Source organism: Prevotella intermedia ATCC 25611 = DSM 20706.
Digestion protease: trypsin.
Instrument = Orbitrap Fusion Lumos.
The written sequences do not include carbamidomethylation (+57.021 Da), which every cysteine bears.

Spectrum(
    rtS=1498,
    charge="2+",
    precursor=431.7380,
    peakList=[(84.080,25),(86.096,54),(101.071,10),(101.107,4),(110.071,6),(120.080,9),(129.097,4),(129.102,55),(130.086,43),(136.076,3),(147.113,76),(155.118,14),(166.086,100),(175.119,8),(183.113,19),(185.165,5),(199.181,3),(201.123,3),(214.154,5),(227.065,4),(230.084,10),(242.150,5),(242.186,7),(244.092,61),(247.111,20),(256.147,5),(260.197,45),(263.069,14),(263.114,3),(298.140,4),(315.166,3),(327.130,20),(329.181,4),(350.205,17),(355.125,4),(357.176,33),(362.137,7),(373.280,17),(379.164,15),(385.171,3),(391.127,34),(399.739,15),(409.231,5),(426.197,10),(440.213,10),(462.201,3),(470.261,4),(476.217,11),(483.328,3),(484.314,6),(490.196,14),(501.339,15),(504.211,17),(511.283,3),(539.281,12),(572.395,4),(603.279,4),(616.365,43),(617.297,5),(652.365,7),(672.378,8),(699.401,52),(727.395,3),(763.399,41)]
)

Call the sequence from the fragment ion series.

The precursor m/z of 431.7380 at charge 2+ translates to a neutral mass of 861.461 Da.

Take water plus a proton (19.018) as the start and read the y series from the C-terminus:
y1 147.113: +128.095 = K
y2 260.197: +113.084 = L/I
y3 373.280: +113.083 = L/I
y4 501.339: +128.059 = Q
y5 616.365: +115.026 = D
y6 763.399: +147.034 = M(+15.99)
Mass difference, last y ion to MH+: 99.07 = V

We read the b series from the N-terminus, starting from a proton (1.007):
b2 247.111: +246.104 = maybe M(+15.99) + V; order not shown
b3 362.137: +115.026 = D
b4 490.196: +128.059 = Q
b5 603.279: +113.083 = L/I
Spacing between the final b ion and MH+ minus water: 241.18 = maybe K + L/I; order not shown

It matches VM(ox)DQILK, which is 861.463 Da by calculation. The ladders do not distinguish L from I.

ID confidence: confident
Assigned peaks: 84.080: imm. K-NH3, 86.096: imm. L/I, 101.071: imm. Q, 101.107: imm. K, 129.102: y1-H2O, 130.086: y1-NH3, 147.113: y1, 183.113: b2-CH4SO, 242.186: y2-H2O, 247.111: b2, 260.197: y2, 298.140: b3-CH4SO, 357.176: int(DQI), 362.137: b3, 373.280: y3, 391.127: int(M(ox)DQ), 399.739: p-CH4SO^2, 426.197: b4-CH4SO, 462.201: a4, 470.261: int(DQIL), 483.328: y4-H2O, 484.314: y4-NH3, 490.196: b4, 501.339: y4, 504.211: int(M(ox)DQI), 539.281: b5-CH4SO, 603.279: b5, 616.365: y5, 652.365: b6-CH4SO, 699.401: y6-CH4SO, 763.399: y6